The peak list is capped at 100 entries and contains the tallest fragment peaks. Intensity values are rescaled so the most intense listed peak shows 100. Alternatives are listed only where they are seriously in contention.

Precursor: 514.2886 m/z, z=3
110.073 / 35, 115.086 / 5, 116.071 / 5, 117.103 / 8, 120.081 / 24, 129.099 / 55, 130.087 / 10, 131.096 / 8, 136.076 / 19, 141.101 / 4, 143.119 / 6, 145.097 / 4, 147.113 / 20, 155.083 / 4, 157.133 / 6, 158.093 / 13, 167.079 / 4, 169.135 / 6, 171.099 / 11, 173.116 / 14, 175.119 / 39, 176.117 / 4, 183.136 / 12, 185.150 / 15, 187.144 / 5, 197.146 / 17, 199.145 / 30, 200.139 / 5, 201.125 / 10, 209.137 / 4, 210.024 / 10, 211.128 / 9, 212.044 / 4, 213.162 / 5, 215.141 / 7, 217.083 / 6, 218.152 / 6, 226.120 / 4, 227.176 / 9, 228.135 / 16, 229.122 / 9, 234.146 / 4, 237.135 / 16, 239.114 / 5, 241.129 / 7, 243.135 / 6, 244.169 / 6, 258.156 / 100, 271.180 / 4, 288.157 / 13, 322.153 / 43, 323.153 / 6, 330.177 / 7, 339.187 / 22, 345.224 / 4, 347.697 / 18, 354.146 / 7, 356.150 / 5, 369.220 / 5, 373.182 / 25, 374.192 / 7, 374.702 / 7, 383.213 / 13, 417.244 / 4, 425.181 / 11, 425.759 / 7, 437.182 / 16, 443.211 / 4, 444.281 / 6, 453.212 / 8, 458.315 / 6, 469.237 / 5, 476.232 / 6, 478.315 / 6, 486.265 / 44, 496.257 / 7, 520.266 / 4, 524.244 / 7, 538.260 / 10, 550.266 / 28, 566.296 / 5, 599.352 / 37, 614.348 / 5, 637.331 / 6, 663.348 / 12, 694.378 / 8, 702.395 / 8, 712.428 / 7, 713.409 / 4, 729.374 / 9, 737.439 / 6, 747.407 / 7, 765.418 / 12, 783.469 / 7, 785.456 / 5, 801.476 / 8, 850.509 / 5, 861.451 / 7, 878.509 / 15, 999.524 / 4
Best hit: KIVHTDALIIDM[Oxidation]R
Confidence: secure, 99%
Close rivals: -
Mods: oxidation on M12; Theoretical neutral mass: 1539.8443 Da; Mass error: -0.2 ppm; Bonds covered: 8 of 12; Residues the ladder does not order: K1-H4, T5-D6
Fragment matches:
y(2)-CH4SO: 258.156
y(4)-CH4SO: 486.265
y(2): 322.153
y(1): 175.119
y(5)-CH4SO: 599.352
immonium H: 110.073
y(4): 550.266
y(3)-CH4SO: 373.182
b(6)-NH3++: 339.187
b(6)++: 347.697
y(3): 437.182
b(8): 878.509
y(1)-NH3: 158.093
b(7)++: 383.213
b(7): 765.418
y(5): 663.348
b(6): 694.378
internal-VHTD: 453.212
b(7)-NH3++: 374.702
b(7)-H2O: 747.407
y(7)-CH4SO: 783.469
b(4): 478.315
a(8): 850.509

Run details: Sample organism: Mus musculus. Sample conditions: strain: C57BL/6J; material: retina; extract: global proteome (no glycan enrichment). Digested with trypsin. The spectra were recorded on LTQ Orbitrap Velos.